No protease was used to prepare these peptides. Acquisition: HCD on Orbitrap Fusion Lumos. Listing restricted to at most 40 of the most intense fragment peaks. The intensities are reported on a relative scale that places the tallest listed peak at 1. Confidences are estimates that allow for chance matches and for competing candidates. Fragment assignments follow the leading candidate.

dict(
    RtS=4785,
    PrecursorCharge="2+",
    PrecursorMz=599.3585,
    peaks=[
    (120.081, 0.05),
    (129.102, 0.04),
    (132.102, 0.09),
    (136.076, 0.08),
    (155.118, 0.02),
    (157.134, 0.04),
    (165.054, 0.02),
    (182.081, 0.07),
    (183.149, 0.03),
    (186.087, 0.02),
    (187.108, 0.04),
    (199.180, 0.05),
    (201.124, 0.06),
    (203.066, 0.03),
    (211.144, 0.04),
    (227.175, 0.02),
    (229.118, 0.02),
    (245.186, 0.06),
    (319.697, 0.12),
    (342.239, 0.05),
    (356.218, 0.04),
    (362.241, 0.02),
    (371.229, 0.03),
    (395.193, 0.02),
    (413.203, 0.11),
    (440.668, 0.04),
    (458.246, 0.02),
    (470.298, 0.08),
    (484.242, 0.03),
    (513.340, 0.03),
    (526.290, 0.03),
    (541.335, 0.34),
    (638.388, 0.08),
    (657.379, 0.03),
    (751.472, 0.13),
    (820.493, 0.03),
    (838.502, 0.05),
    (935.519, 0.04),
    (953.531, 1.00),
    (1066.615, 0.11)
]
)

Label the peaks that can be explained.
y1	132.102
y2	245.186
y6	657.379
b3	371.229
b4	470.298
b5	541.335
b6	638.388
b6++	319.697
b7	751.472
b8	838.502
b9	953.531
b10	1066.615
y2-H2O	227.175
b8-H2O	820.493
b9-H2O	935.519
a5	513.340
int PI-CO	183.149
int IS	201.124
int SD	203.066
int PI	211.144
int EV	229.118
int PISD	413.203
int PISDI	526.290

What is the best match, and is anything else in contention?
#1 KLEVAPISDII	confident, 99%

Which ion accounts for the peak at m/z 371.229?
What appears at m/z 371.229 is b3, namely the first 3 residues (KLE), charge 1+.

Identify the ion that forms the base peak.
Peak at m/z 953.531, assigned b9: the first 9 residues (KLEVAPISD), charge 1+.

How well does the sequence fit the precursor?
Calculation gives m/z 599.3581, hence an error of +0.7 ppm.